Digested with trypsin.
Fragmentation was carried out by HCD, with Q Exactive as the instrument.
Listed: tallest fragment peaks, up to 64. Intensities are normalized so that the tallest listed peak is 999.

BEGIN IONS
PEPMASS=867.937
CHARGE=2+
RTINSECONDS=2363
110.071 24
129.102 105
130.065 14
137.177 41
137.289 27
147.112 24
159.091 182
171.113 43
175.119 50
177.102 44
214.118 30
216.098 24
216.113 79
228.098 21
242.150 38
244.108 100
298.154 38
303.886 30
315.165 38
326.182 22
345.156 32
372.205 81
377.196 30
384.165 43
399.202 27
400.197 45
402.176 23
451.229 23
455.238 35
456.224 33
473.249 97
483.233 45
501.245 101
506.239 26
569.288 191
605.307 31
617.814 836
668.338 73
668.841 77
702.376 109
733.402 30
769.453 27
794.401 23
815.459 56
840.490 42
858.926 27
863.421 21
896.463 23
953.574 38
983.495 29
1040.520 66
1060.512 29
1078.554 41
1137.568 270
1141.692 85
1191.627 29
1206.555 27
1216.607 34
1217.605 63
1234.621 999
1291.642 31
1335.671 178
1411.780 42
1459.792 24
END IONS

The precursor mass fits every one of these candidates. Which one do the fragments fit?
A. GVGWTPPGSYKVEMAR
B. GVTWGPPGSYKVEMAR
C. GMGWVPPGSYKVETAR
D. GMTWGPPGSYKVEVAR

A
The b and y ions that match come to 17 for A, 14 for B, 1 for C and 1 for D.

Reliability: 99%
Assignments: y1 (175.119) | y3 (377.196) | y4 (506.239) | y5 (605.307) | y6 (733.402) | y7 (896.463) | y8 (983.495) | y9 (1040.520) | y10 (1137.568) | y10^2+ (569.288) | y11 (1234.621) | y11^2+ (617.814) | y12 (1335.671) | y12^2+ (668.338) | b3 (214.118) | b4 (400.197) | b5 (501.245) | y11-18 (1216.607) | y11-17 (1217.605) | b5-18 (483.233) | a2 (129.102) | a4 (372.205) | a5 (473.249) | prec-18^2+ (858.926) | int(GW-28) (216.113) | int(GW) (244.108) | int(GWT) (345.156) | immonium W (159.091) | y12^2+ isotope (668.841)